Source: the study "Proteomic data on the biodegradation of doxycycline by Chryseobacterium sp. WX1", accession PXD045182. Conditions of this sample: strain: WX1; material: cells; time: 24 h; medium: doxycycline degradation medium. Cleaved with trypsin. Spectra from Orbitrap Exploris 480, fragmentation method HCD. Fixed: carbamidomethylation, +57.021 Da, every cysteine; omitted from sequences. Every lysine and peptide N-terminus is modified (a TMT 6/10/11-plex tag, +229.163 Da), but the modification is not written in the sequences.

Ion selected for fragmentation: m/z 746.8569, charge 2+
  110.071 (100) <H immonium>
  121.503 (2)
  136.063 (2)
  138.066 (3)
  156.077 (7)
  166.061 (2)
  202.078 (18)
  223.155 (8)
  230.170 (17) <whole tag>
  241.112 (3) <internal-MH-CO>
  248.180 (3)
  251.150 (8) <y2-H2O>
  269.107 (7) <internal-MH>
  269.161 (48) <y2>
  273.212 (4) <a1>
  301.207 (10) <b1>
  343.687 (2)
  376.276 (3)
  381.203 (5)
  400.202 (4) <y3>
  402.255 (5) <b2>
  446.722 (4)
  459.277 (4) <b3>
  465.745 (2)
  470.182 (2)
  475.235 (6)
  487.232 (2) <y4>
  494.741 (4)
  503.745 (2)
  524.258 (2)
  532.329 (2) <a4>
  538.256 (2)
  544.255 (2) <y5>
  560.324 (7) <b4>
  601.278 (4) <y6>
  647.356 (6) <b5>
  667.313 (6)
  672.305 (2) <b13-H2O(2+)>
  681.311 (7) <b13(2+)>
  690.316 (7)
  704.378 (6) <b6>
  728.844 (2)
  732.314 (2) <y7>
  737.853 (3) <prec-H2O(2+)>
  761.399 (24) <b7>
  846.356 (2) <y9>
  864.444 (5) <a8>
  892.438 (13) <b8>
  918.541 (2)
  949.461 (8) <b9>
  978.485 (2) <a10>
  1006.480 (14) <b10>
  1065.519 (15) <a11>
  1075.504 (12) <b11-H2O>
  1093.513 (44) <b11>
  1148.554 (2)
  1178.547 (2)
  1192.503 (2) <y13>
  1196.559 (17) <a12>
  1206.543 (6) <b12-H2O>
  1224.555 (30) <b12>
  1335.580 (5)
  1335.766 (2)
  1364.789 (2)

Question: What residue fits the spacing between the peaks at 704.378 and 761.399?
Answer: The residue mass of glycine (G) is 57.021, which matches the gap of 57.021.

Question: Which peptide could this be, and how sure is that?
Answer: ATGTSGGMGGSMHI 0.99

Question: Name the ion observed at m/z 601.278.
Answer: That peak, m/z 601.278, is y6: the last 6 residues (GGSMHI), charge 1+.

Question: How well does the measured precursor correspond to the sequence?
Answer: That is an error of -1.4 ppm, since the calculated m/z is 746.8579.

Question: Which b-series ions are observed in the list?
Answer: b1, b2, b3, b4, b5, b6, b7, b8, b9, b10, b11, b12 and b13.

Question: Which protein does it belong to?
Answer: Pyruvate dehydrogenase E1 component subunit alpha (pdhA, A0A1Z3VZI6, Chryseobacterium indologenes), residues 91 to 104; it is shared, with other genes numbering 1.